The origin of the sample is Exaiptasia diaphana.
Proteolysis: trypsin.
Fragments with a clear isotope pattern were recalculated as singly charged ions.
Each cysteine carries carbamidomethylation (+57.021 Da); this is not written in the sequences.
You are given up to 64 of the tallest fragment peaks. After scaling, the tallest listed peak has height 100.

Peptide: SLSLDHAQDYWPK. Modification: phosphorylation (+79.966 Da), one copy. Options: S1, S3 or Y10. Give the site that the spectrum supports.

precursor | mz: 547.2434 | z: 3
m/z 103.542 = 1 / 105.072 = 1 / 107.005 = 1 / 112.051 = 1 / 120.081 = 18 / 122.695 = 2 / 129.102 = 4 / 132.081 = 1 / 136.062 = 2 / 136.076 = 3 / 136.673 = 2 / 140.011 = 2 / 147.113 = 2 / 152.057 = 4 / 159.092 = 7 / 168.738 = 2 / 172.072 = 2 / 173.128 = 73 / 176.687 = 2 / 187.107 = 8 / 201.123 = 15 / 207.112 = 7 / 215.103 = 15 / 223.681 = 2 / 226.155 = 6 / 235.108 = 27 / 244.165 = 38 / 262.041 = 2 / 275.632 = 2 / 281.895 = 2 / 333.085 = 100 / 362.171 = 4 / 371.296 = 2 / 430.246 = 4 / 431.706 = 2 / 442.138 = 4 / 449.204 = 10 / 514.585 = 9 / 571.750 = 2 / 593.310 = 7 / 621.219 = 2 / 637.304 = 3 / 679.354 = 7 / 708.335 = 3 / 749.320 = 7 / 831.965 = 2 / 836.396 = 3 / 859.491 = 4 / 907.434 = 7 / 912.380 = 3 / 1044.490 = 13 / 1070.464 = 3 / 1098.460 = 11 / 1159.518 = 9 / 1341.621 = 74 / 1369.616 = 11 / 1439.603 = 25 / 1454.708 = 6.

Answer: S3 (SLS[+79.9663]LDHAQDYWPK). A fit to b2 at 201.123 and y11 at 1439.603 is obtained with S3 and not with S1. Ion(s) y4 at 593.310, y8 at 1044.490 and y9 at 1159.518: match for S3, no match for Y10.

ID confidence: 99%
Fragment annotation:
  1341.621 y11-98
  173.128 a2
  244.165 y2
  1439.603 y11
  201.123 b2
  1044.490 y8
  1159.518 y9
  514.585 precursor-98^3
  159.092 imm(W)
  593.310 y4
  907.434 y7
  207.112 y3-17^2
  226.155 y2-18
  1454.708 y12-98
  129.102 y1-18
  430.246 y3
  836.396 y6
  136.076 imm(Y)
  708.335 y5
  571.750 y9-17^2
  147.113 y1